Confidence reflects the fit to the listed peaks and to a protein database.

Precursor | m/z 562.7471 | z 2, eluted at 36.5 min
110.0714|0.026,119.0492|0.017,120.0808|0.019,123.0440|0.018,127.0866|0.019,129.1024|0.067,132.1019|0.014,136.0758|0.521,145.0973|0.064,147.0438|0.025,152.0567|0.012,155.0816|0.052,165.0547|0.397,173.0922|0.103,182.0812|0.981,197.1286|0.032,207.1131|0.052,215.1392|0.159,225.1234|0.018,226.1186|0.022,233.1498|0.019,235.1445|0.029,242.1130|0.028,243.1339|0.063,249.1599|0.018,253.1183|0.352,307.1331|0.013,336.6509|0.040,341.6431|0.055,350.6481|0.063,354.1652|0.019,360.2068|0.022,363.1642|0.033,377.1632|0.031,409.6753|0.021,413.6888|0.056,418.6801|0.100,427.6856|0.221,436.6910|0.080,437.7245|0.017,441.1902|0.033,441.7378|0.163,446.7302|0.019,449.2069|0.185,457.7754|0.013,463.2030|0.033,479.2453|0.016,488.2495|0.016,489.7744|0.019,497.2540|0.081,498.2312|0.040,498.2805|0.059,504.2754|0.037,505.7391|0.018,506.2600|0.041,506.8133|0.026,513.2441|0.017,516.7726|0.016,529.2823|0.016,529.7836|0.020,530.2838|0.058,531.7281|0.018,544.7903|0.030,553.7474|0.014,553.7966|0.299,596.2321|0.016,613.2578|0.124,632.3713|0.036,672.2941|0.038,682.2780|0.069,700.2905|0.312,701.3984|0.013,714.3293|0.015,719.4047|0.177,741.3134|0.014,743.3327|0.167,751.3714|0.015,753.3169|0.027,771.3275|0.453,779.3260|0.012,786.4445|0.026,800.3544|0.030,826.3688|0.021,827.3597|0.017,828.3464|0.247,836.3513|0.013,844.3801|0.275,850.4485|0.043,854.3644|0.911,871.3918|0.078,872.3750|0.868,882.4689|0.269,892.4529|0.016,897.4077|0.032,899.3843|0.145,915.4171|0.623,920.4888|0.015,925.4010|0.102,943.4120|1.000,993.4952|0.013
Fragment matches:
y1+ +Y: 182.0812
y2+ +A: 253.1183
y3+ +T: 354.1652
b4+: 498.2312
b5+ +D: 613.2578
b5++: 307.1331
b6+ +S: 700.2905
b6++: 350.6481
b7+ +A: 771.3275
b8+ +T: 872.3750
b8++: 436.6910
b9+ +A: 943.4120
b5-NH3+: 596.2321
b6-H2O+: 682.2780
b6-H2O++: 341.6431
b7-H2O+: 753.3169
b7-H2O++: 377.1632
b8-H2O+: 854.3644
b8-H2O++: 427.6856
b9-H2O+: 925.4010
b9-H2O++: 463.2030
a6+: 672.2941
a7+: 743.3327
a8+: 844.3801
a9+: 915.4171
internal-AT-CO: 145.0973
internal-AT-H2O: 155.0816
internal-AT: 173.0922
imm(Y): 136.0758
Assignment: (-17.03)-QTERDSATAY (prob. 0.99)
Chemical formula: C46H69N13O20
Explained intensity: 67%
Backbone bonds with an ion: 6 of 9
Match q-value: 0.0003
Another precursor seems to contribute: ELYSKRDTL [z=2] - y1+ 132.1019, y2+ 233.1498, b2+ 243.1339, y4+ 504.2754, y5+ 632.3713, y6+ 719.4047, y7+ 882.4689, b7+ 892.4529, b8+ 993.4952

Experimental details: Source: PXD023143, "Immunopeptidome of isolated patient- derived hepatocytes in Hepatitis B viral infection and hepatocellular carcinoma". This sample is of Homo sapiens origin. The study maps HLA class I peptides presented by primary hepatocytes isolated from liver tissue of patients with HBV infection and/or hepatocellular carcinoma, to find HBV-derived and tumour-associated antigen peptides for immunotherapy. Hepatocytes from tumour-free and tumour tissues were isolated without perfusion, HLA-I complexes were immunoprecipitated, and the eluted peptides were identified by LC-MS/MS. Conditions of this sample: extract: HLA-I bound peptides (immunoprecipitation). Measurement was carried out with no protease digestion. Tandem mass spectra were obtained on Orbitrap Fusion Lumos by means of HCD fragmentation.